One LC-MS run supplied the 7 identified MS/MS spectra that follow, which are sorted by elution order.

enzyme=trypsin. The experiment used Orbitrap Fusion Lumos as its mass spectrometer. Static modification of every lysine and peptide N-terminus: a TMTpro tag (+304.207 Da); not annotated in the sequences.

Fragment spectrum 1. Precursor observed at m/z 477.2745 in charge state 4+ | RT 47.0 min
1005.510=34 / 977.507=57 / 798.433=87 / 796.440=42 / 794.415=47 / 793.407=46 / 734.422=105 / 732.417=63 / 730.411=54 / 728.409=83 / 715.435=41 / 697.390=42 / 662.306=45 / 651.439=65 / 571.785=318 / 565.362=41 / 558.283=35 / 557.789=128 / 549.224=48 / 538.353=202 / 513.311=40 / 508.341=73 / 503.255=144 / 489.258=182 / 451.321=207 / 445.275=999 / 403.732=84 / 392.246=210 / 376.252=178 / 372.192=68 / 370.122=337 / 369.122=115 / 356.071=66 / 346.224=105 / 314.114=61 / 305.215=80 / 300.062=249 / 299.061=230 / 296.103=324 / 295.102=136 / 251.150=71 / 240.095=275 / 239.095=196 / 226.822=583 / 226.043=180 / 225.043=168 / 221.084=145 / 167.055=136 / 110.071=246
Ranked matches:
* AHGGENIHIISK with a sodium ion in place of a proton (+21.982 Da); the site is not settled	probable
Assigned peaks:
* 451.321 = y1
* 538.353 = y2
* 651.439 = y3
* 697.390 = y10^2
* 376.252 = b1
* 513.311 = b2
* 1005.510 = b7
* 503.255 = b7^2
* 571.785 = b8^2
* 977.507 = a7
* 110.071 = H immonium
* 305.215 = cleaved tag

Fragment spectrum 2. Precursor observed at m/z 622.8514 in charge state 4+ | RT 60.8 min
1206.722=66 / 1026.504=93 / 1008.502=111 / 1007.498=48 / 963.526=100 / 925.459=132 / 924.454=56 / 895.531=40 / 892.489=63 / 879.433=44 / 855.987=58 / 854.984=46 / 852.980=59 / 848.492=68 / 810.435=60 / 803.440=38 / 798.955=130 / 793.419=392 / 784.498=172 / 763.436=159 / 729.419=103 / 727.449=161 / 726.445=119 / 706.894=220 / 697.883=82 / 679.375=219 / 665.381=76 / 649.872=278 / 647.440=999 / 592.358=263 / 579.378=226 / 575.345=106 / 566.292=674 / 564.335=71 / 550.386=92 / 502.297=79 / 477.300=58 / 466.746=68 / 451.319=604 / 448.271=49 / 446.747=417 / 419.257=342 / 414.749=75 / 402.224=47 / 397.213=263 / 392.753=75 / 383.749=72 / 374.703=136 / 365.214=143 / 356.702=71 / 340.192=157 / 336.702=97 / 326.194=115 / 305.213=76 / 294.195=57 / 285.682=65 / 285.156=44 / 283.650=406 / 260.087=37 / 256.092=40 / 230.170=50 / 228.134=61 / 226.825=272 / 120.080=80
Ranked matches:
* NM(ox)INVALNN(deam)GTLQHPVK	probable
Assigned peaks:
* 451.319 = y1
* 550.386 = y2
* 647.440 = y3
* 784.498 = y4
* 392.753 = y4^2
* 592.358 = y8^2
* 649.872 = y9^2
* 706.894 = y10^2
* 763.436 = y11^2
* 798.955 = y12^2
* 848.492 = y13^2
* 419.257 = b1
* 566.292 = b2
* 679.375 = b3
* 793.419 = b4
* 892.489 = b5
* 963.526 = b6
* 895.531 = y5-17
* 448.271 = y5-17^2
* 697.883 = y10-18^2
* 502.297 = b2-64
* 729.419 = b4-64
* 228.134 = IN internal
* 285.156 = NVA internal
* 305.213 = cleaved tag

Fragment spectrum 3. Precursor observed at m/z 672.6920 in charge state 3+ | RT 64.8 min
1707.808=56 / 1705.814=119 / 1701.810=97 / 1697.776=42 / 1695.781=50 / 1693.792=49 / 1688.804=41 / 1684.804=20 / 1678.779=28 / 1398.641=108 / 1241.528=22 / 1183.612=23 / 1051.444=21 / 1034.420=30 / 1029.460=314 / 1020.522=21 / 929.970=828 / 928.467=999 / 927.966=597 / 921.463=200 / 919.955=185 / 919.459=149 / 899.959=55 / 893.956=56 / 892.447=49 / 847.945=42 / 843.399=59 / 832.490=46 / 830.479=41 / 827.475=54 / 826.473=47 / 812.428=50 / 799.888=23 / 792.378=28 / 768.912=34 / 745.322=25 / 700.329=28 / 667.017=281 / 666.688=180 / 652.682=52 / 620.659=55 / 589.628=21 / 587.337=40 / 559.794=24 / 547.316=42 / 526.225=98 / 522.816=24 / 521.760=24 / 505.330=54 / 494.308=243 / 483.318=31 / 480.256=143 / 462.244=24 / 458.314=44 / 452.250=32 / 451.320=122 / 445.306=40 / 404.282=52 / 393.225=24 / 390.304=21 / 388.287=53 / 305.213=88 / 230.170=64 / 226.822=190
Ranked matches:
* IKDGESFESAFR plus a sodium ion in place of a proton (+21.982 Da), site not determined	probable
Source protein: Small ribosomal subunit protein bS21 (rpsU, Q6MR60) | Protein's organism: Bdellovibrio bacteriovorus
Assigned peaks:
* 393.225 = y3
* 480.256 = y4
* 843.399 = y7
* 1029.460 = y9
* 799.888 = y11^2
* 494.308 = b3^2
* 522.816 = b4^2
* 587.337 = b5^2
* 768.912 = b8^2
* 812.428 = b9^2
* 847.945 = b10^2
* 462.244 = y4-18
* 390.304 = a1
* 666.688 = precursor-18^3
* 667.017 = precursor-17^3
* 305.213 = cleaved tag

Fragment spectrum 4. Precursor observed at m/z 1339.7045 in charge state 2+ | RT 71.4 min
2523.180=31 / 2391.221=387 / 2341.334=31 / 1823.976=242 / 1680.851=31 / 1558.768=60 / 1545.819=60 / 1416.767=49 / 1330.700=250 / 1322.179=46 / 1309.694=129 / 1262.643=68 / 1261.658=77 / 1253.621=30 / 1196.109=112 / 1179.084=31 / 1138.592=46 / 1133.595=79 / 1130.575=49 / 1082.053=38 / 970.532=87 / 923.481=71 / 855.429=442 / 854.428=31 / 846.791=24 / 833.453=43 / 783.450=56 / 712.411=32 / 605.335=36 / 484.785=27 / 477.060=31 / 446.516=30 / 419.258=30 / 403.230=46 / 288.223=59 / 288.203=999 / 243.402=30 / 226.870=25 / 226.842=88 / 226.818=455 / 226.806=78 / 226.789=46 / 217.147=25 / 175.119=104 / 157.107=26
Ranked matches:
* NWIDKEEYPQSAAIDLR + a sodium ion in place of a proton (+21.982 Da) (site open)	probable
Assigned peaks:
* 175.119 = y1
* 288.203 = y2
* 403.230 = y3
* 970.532 = y9
* 1133.595 = y10
* 1262.643 = y11
* 1823.976 = y13
* 1130.575 = y16^2
* 419.258 = b1
* 605.335 = b2
* 855.429 = b4
* 1416.767 = b6
* 1545.819 = b7
* 1082.053 = b13^2
* 1138.592 = b14^2
* 2391.221 = b15
* 1196.109 = b15^2
* 157.107 = y1-18
* 1330.700 = precursor-18^2

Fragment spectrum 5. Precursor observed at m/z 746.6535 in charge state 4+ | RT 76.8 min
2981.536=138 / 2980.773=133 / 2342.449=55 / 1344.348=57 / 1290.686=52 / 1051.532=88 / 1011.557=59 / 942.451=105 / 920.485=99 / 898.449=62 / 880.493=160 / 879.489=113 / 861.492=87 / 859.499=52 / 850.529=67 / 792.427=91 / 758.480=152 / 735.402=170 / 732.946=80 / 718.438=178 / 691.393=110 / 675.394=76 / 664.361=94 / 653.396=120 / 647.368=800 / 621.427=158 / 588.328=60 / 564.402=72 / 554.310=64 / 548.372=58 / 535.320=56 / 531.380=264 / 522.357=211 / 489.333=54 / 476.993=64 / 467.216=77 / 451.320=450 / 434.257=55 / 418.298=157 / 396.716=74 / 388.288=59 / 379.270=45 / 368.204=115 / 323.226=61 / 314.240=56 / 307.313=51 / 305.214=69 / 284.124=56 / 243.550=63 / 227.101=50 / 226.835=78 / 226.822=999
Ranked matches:
* MVEAGQMTATVAQNPADIGATGLK with an M+1 precursor	probable
Assigned peaks:
* 451.320 = y1
* 564.402 = y2
* 621.427 = y3
* 850.529 = y6
* 880.493 = y15^2
* 535.320 = b2
* 664.361 = b3
* 735.402 = b4
* 792.427 = b5
* 920.485 = b6
* 1051.532 = b7
* 284.124 = PAD internal
* 305.214 = cleaved tag

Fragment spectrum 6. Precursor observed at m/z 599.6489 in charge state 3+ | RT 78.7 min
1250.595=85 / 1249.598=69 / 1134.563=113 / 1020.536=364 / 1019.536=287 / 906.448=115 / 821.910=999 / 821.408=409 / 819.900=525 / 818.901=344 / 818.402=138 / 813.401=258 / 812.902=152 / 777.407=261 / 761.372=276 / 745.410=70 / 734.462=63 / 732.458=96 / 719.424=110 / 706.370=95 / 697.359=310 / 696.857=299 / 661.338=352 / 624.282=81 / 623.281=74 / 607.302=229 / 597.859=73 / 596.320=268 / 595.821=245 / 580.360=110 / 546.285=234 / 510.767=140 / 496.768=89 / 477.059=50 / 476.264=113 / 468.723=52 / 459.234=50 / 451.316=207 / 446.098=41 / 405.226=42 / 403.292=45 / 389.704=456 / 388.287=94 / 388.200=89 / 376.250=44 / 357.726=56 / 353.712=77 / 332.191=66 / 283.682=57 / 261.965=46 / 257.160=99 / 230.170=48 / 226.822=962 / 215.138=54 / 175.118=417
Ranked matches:
* SRDDLQ(deam)AVMAMVR	confident
Assigned peaks:
* 175.118 = y1
* 405.226 = y3
* 476.264 = y4
* 607.302 = y5
* 706.370 = y6
* 777.407 = y7
* 906.448 = y8
* 1019.536 = y9
* 1134.563 = y10
* 1249.598 = y11
* 332.191 = b3^2
* 389.704 = b4^2
* 1020.536 = b6
* 510.767 = b6^2
* 546.285 = b7^2
* 595.821 = b8^2
* 661.338 = b9^2
* 696.857 = b10^2
* 257.160 = y2-17
* 388.200 = y3-17
* 459.234 = y4-17
* 761.372 = b4-17
* 596.320 = b8^2+i
* 697.359 = b10^2+i
* 1250.595 = y11+i

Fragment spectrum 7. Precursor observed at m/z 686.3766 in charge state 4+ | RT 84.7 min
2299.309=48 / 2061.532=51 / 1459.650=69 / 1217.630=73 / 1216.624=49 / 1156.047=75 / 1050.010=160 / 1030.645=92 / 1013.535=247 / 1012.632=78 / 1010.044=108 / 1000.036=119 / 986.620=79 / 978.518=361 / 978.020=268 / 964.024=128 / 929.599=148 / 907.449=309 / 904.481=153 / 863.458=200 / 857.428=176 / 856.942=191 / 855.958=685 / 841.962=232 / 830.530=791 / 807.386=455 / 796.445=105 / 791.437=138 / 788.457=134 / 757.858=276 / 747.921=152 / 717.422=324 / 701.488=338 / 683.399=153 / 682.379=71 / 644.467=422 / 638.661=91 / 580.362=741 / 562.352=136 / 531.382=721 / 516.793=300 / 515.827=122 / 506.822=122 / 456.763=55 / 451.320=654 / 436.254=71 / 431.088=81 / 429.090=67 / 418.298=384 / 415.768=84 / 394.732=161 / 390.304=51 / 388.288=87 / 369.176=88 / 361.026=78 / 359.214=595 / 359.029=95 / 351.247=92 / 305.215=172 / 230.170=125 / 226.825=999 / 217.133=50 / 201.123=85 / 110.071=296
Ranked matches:
* ILIGEVTVVDESEPFAHEK plus a sodium ion in place of a proton (+21.982 Da), site not determined	probable
Assigned peaks:
* 451.320 = y1
* 580.362 = y2
* 717.422 = y3
* 359.214 = y3^2
* 788.457 = y4
* 394.732 = y4^2
* 516.793 = y6^2
* 757.858 = y10^2
* 807.386 = y11^2
* 907.449 = y13^2
* 1050.010 = y16^2
* 418.298 = b1
* 531.382 = b2
* 644.467 = b3
* 701.488 = b4
* 830.530 = b5
* 929.599 = b6
* 1030.645 = b7
* 562.352 = y2-18
* 1012.632 = b7-18
* 390.304 = a1
* 201.123 = VT internal
* 110.071 = H immonium
* 305.215 = cleaved tag